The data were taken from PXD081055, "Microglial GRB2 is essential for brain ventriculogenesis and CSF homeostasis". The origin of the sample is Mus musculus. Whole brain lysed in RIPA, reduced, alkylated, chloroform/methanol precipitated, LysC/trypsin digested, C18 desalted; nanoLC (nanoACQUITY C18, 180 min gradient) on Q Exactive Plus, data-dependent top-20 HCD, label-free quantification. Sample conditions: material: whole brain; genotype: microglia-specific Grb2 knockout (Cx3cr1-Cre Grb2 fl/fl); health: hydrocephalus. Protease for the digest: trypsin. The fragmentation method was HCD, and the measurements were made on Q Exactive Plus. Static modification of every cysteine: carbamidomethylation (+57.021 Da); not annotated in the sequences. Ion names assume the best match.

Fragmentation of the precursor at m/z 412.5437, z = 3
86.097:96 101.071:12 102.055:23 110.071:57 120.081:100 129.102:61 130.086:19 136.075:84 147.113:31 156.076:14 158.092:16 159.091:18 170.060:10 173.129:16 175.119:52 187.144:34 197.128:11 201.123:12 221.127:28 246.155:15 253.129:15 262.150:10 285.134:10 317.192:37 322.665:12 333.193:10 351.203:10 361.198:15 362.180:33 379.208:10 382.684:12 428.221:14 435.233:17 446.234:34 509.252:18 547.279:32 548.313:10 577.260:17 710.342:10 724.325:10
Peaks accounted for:
immonium L/I 86.097
a1 101.071
immonium E 102.055
immonium H 110.071
immonium F 120.081
immonium Y 136.075
y1-17 158.092
y1 175.119
y2 246.155
int(HF) 285.134
y3 317.192
b3-18 361.198
b3-17 362.180
b3 379.208
y4-18 428.221
y4 446.234
b4-17 509.252
y5 547.279
y6 710.342
Matches:
* QLHFYTEAAR (99%)
Mods: none; Elemental formula: C56H82N16O16; Calculated monoisotopic mass: 1234.6095 Da; Species: Mus musculus; Neutral mass: 1234.609 Da; Order taken from the database: Q1-H3